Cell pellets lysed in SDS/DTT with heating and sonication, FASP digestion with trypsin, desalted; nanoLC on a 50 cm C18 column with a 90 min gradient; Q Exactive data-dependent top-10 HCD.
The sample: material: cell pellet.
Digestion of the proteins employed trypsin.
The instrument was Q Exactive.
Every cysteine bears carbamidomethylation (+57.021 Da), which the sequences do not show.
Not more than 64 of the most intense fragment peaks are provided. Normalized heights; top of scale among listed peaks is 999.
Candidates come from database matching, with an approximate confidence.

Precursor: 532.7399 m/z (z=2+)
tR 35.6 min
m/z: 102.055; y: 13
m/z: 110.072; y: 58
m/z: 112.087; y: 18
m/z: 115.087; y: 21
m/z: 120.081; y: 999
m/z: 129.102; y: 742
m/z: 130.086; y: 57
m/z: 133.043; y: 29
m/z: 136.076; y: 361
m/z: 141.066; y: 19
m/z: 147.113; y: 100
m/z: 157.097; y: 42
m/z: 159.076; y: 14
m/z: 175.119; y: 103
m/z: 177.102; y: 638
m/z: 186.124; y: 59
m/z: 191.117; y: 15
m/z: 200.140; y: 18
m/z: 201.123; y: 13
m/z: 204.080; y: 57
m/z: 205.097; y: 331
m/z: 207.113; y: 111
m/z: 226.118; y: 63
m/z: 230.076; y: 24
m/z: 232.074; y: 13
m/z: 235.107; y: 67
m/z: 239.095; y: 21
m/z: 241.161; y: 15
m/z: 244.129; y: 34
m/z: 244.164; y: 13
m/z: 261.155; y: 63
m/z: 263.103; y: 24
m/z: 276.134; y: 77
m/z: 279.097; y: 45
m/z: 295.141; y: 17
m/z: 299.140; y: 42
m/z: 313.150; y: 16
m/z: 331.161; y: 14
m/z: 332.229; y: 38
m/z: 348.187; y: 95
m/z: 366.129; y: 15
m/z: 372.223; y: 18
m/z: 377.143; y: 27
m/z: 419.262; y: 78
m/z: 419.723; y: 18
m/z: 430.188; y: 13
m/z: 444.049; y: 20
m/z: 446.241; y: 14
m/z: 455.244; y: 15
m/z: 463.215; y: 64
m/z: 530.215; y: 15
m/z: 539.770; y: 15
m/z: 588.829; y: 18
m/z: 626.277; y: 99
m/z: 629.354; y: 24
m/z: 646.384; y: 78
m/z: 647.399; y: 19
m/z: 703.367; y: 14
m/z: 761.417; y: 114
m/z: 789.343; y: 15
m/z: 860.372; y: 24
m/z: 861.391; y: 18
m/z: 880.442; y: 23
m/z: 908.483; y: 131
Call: GFAYYDSNK, almost certain
Mods: none
Molecular formula: C49H65N11O16
Mass error: +3.9 ppm
Matched intensity: 73%
Backbone bonds with an ion: 7 of 8
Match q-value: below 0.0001
Neutral mass: 1063.465 Da
Residues whose order the peaks leave open: G1-F2
Fragment matches: 120.081 (F immonium), 129.102 (y1-H2O), 130.086 (y1-NH3), 136.076 (Y immonium), 147.113 (y1), 177.102 (a2), 205.097 (b2), 207.113 (int. AY-CO), 235.107 (int. AY), 244.129 (y2-NH3), 261.155 (y2), 276.134 (b3), 279.097 (int. YD), 331.161 (y3-NH3), 348.187 (y3), 366.129 (int. YDS), 463.215 (y4), 626.277 (y5), 789.343 (y6), 860.372 (y7)
Likely co-fragmented peptide: GVFDNLSGKK [z=2] - 157.097 (b2), 332.229 (y3), 419.262 (y4), 646.384 (y6), 761.417 (y7), 908.483 (y8)